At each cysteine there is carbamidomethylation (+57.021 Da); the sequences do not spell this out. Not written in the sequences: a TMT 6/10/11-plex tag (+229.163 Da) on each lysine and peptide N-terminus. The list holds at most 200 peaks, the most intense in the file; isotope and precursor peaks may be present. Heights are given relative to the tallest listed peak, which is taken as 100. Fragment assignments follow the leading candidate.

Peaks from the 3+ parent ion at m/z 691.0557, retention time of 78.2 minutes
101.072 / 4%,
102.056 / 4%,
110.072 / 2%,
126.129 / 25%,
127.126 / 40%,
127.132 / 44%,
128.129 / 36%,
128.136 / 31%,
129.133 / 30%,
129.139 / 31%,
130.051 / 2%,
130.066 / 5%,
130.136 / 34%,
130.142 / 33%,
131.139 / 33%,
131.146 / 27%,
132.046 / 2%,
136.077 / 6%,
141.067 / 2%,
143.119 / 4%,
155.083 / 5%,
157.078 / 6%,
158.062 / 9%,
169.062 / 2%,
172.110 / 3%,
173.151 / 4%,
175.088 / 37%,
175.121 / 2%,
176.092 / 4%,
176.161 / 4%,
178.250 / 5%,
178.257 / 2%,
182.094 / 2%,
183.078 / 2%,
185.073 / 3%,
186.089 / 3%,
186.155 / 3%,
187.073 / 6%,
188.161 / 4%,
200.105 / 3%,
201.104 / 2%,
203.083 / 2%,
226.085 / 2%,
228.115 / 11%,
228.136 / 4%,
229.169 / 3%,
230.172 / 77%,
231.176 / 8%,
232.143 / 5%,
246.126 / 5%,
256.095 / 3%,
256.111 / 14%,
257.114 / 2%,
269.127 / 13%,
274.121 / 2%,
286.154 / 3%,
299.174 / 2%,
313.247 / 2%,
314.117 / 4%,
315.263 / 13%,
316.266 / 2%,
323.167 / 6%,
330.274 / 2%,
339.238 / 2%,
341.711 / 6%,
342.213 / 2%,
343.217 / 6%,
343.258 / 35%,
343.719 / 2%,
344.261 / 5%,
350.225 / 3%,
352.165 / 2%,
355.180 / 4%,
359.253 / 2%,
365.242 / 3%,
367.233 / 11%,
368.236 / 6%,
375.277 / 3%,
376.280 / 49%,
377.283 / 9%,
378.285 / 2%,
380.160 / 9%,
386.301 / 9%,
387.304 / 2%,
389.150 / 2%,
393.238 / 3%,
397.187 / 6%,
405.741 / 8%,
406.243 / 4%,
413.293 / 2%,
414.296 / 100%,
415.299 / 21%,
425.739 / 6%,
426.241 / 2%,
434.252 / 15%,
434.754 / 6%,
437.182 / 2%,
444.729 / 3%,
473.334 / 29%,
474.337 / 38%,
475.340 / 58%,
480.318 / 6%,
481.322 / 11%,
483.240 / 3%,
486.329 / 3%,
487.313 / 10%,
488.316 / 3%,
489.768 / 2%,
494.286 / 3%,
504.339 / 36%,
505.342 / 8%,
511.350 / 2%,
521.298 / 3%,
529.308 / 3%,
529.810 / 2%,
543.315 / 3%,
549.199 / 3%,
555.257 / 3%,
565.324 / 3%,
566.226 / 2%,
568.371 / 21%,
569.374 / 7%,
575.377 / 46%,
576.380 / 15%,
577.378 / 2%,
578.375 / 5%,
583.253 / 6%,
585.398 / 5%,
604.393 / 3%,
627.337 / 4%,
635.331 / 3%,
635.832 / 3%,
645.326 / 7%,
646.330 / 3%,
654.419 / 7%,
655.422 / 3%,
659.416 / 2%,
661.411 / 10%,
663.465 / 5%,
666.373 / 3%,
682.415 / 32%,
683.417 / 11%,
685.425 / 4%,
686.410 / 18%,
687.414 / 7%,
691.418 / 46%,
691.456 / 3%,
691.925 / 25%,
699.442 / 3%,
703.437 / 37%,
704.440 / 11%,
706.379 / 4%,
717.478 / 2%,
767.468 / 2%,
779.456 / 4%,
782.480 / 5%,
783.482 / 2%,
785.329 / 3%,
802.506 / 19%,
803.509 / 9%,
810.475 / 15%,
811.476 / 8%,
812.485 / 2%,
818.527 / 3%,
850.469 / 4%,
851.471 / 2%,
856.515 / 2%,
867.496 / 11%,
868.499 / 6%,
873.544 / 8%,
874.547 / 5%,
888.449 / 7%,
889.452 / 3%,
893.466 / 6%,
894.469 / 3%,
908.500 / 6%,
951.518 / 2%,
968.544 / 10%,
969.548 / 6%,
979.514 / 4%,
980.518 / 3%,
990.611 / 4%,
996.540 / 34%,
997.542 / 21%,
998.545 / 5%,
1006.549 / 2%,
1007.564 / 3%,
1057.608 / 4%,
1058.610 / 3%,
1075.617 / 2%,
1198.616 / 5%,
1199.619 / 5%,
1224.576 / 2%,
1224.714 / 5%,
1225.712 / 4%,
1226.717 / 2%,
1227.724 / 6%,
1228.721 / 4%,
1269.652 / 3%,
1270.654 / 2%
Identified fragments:
376.280	y1 +K
504.339	y2 +Q
575.377	y3 +A
703.437	y4 +Q
802.506	y5 +V
873.544	y6 +A
1075.617	y7 +W(+15.99)
343.258	b1 +L
414.296	b2 +A
511.350	b3 +P
568.371	b4 +G
682.415	b5 +N
810.475	b6 +Q
867.496	b7 +G
996.540	b8 +E
1198.616	b9 +W(+15.99)
1269.652	b10 +A
359.253	y1-NH3
486.329	y2-H2O
487.313	y2-NH3
685.425	y4-H2O
686.410	y4-NH3
856.515	y6-NH3
850.469	b7-NH3
979.514	b8-NH3
315.263	a1
386.301	a2
654.419	a5
782.480	a6
968.544	a8
155.083	int. PG
169.062	int. GE-H2O
172.110	int. QA-CO
186.089	int. QG
187.073	int. GE
200.105	int. QA
228.136	int. VQ
246.126	int. W(+15.99)A-CO
269.127	int. PGN
274.121	int. W(+15.99)A
299.174	int. AVQ
389.150	int. GEW(+15.99)
397.187	int. PGNQ
583.253	int. PGNQGE
101.072	imm Q
102.056	imm E
230.172	cleaved tag
126.129	reporter
127.126	reporter
127.132	reporter
128.129	reporter
128.136	reporter
129.133	reporter
129.139	reporter
130.136	reporter
130.142	reporter
131.139	reporter
131.146	reporter
231.176	cleaved tag iso1
316.266	a1 iso1
344.261	b1 iso1
377.283	y1 iso1
378.285	y1 iso2
387.304	a2 iso1
415.299	b2 iso1
488.316	y2-NH3 iso1
505.342	y2 iso1
569.374	b4 iso1
576.380	y3 iso1
577.378	y3 iso2
655.422	a5 iso1
683.417	b5 iso1
687.414	y4-NH3 iso1
704.440	y4 iso1
783.482	a6 iso1
803.509	y5 iso1
811.476	b6 iso1
812.485	b6 iso2
851.471	b7-NH3 iso1
868.499	b7 iso1
874.547	y6 iso1
969.548	a8 iso1
980.518	b8-NH3 iso1
997.542	b8 iso1
998.545	b8 iso2
1199.619	b9 iso1
1270.654	b10 iso1
First choice: LAPGNQGEW(+15.99)AVQAQK (90%)
PTMs: oxidation on W9; Monoisotopic mass: 2070.1264 Da; Mass error: +9.1 ppm; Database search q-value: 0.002; Protein: Major membrane immunogen, membrane-anchored lipoprotein (Dhaf_1503, B8FP30); Position in protein: 353-367; Measured neutral mass: 2070.145 Da

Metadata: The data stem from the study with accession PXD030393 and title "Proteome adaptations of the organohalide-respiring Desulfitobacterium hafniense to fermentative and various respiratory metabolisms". Sample species: Desulfitobacterium hafniense DCB-2. Experimental condition: strain: DCB-2; material: cells; extract: OFF-Gel peptide fraction; fraction: 07. The digest was prepared with trypsin. MS instrument: Orbitrap Fusion Lumos | fragmentation: HCD.